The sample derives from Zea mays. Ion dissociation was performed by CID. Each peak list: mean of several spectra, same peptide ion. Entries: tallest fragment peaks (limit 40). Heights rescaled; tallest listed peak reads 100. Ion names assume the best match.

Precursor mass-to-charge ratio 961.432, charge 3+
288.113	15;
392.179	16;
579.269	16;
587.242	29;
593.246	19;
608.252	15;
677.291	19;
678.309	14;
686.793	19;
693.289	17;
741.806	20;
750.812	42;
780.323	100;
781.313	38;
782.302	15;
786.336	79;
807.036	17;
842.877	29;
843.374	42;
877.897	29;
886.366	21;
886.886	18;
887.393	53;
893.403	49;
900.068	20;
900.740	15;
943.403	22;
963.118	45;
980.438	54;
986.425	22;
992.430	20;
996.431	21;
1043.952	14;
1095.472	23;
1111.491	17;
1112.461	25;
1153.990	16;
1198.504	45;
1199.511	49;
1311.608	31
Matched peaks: 288.113 [int SEA], 392.179 [y3], 677.291 [b13-18(2+)], 693.289 [y5], 741.806 [b14-18(2+)], 750.812 [b14(2+)], 780.323 [y6], 781.313 [y6 isotope], 786.336 [b15(2+)], 842.877 [b16(2+)], 843.374 [b16(2+) isotope], 877.897 [b17-17(2+)], 886.366 [b17(2+)], 893.403 [y7], 943.403 [b18-17(2+)], 980.438 [y8], 986.425 [b9], 1095.472 [b21(2+)], 1111.491 [y9], 1198.504 [y10], 1199.511 [y10 isotope], 1311.608 [y11]
Candidate peptides:
- MMVSSPHSENALSEAISMSLSDWNMK (confidence 0.90)
Mods: none | Elemental formula: C120H192N32O42S4 | Monoisotopic mass: 2881.2755 Da | Explained intensity: 66% | Order taken from the database: M1-E9, N10-E14, D22-W23, N24-K26